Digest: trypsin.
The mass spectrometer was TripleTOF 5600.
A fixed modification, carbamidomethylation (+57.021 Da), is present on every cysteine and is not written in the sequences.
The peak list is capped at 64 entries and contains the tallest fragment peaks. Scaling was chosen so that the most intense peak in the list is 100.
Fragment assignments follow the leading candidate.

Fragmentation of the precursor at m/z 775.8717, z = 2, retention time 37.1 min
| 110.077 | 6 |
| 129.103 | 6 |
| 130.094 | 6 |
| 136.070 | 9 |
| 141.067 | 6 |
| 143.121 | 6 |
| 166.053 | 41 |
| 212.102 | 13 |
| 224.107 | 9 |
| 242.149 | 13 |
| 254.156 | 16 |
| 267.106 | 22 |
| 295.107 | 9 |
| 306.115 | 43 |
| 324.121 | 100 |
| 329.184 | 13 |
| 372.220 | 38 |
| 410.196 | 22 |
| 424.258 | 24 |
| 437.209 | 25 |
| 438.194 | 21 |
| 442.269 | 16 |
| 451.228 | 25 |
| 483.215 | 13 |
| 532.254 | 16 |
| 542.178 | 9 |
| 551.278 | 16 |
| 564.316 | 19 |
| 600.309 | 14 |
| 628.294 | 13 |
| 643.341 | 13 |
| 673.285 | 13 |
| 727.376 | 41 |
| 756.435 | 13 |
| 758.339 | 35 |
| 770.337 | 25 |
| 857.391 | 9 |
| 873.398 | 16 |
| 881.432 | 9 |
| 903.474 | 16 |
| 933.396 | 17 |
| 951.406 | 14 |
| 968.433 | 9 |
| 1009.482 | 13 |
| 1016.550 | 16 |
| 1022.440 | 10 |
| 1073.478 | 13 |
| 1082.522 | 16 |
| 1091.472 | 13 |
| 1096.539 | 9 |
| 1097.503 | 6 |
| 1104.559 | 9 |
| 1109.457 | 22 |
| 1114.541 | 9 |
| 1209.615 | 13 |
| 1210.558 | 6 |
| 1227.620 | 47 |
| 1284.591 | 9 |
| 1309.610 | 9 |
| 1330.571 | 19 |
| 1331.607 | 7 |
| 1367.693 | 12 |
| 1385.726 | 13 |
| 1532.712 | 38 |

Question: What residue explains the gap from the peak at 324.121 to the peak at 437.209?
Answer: Spacing 113.088 -> leucine or isoleucine (L/I), residue mass 113.084.

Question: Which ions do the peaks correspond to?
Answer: {"324.12": "y3+", "1227.62": "b13+", "306.12": "y3-H2O+", "166.05": "y1+", "437.21": "y4+", "424.26": "b5-H2O+", "1109.46": "y11+", "933.40": "y9-H2O+", "442.27": "b5+", "951.41": "y9+", "1209.62": "b13-H2O+", "329.18": "b4+", "1091.47": "y11-H2O+", "242.15": "b3+", "1367.69": "b15-H2O+", "1022.44": "y10+", "1096.54": "b12-H2O+", "1114.54": "b12+", "1309.61": "y13+", "1097.50": "b12-NH3+"}

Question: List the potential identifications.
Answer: {"AVASISAGNDDLIGTM[Oxidation]": 0.99}

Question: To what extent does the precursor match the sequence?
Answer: The error is -0.3 ppm relative to the theoretical m/z of 775.8720.